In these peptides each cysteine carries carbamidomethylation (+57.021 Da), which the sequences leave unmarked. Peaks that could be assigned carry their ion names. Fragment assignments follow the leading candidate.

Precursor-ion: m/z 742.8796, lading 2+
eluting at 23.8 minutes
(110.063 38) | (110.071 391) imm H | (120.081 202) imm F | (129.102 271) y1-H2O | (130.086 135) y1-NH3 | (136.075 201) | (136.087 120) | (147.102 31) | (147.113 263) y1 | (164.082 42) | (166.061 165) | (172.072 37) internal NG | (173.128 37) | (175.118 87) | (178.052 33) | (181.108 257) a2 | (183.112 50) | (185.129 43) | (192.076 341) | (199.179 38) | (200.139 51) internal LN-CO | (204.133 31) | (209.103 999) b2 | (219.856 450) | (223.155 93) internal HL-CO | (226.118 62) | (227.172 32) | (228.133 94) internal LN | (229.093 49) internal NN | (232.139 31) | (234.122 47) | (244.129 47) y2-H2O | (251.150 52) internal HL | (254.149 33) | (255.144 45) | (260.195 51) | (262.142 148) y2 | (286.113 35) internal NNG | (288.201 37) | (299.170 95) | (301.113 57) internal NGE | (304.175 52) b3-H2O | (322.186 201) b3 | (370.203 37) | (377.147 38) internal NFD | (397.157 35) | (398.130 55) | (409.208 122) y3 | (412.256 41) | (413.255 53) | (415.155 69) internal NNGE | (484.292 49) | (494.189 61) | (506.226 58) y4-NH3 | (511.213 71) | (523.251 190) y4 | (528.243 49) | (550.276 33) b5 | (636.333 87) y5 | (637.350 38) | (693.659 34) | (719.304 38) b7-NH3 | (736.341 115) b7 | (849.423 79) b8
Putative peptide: AHLNNGEIINFDK [99%]
Modifications: none | Molecular formula: C65H101N19O21 | Backbone bonds with an ion: 9 of 12 | Taxon: Plasmodium falciparum | Residues the ladder does not order: A1-H2, G6-E7

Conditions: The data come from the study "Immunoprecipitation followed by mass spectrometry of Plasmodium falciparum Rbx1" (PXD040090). Taxonomy: Plasmodium falciparum 3D7. Conditions of this sample: genotype: episomal PfRbx1-myc expression; treatment: Myc-Trap immunoprecipitation; extract: anti-Myc immunoprecipitate eluate. The protease here was trypsin. Spectra were acquired by HCD fragmentation; the instrument was Q Exactive HF.